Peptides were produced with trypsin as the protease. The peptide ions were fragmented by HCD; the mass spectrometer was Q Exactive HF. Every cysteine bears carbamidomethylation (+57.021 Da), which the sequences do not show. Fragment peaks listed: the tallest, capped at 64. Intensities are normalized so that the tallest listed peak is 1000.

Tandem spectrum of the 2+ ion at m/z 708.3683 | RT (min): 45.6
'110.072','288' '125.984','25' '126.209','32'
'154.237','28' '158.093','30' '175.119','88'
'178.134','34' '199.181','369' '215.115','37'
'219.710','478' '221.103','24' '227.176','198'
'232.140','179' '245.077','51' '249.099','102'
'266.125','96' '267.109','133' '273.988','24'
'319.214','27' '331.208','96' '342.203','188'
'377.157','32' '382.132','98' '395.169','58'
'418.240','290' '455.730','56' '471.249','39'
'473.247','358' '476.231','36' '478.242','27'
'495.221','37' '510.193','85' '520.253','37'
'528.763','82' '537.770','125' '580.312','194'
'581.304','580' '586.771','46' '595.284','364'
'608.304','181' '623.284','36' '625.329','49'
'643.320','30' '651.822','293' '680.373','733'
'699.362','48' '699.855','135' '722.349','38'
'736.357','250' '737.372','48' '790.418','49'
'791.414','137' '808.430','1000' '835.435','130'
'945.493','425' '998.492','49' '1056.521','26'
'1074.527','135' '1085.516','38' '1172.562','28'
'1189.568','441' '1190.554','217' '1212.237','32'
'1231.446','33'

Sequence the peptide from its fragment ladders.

The precursor has m/z 708.3683 and charge 2+, which gives a neutral mass of 1414.722 Da.

y series, read from the C-terminus, beginning at water plus a proton (19.018):
y1 175.119: +156.101 = R
y2 232.140: +57.021 = G
y3 331.208: +99.068 = V
y4 418.240: +87.032 = S
y5 581.304: +163.064 = Y
y6 680.373: +99.069 = V
y7 808.430: +128.057 = Q
y8 945.493: +137.063 = H
y9 1074.527: +129.034 = E
y10 1189.568: +115.041 = D
From the end of the y ladder to the whole peptide (MH+): 226.16 = a gap consistent with L/I + L/I

The b series is read from the N-terminus and starts from a proton (1.007):
b2 227.176: +226.169 = a gap consistent with L/I + L/I
b3 342.203: +115.027 = D
b4 471.249: +129.046 = E
b5 608.304: +137.055 = H
b6 736.357: +128.053 = Q
b7 835.435: +99.078 = V
b8 998.492: +163.057 = Y
b9 1085.516: +87.024 = S
MH+ less water exceeds the last b ion by 312.20, corresponding to a gap consistent with R + R

Reading, N- to C-terminus: <226.169>DEHQVYSVGR (unresolved stretches are given as masses).

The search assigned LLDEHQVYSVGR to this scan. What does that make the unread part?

- LL: calculated 226.168, observed 226.169
The peptide's calculated mass is 1414.720 Da.

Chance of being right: 0.99
Identified fragments: 110.072 = imm. H; 158.093 = y1-NH3; 175.119 = y1; 199.181 = a2; 215.115 = y2-NH3; 227.176 = b2; 232.140 = y2; 245.077 = int. DE; 249.099 = int. EH-H2O; 266.125 = int. HQ; 267.109 = int. EH; 331.208 = y3; 342.203 = b3; 377.157 = int. EHQ-H2O; 395.169 = int. EHQ; 418.240 = y4; 471.249 = b4; 473.247 = y8 2+; 495.221 = int. LDEH; 510.193 = int. DEHQ; 528.763 = y9-H2O 2+; 537.770 = y9 2+; 580.312 = a5; 581.304 = y5; 586.771 = y10-NH3 2+; 595.284 = y10 2+; 608.304 = b5; 643.320 = y11-NH3 2+; 651.822 = y11 2+; 680.373 = y6; 699.362 = prec-H2O 2+; 699.855 = prec-NH3 2+; 736.357 = b6; 790.418 = y7-H2O; 791.414 = y7-NH3; 808.430 = y7; 835.435 = b7; 945.493 = y8; 998.492 = b8; 1056.521 = y9-H2O; 1074.527 = y9; 1085.516 = b9; 1189.568 = y10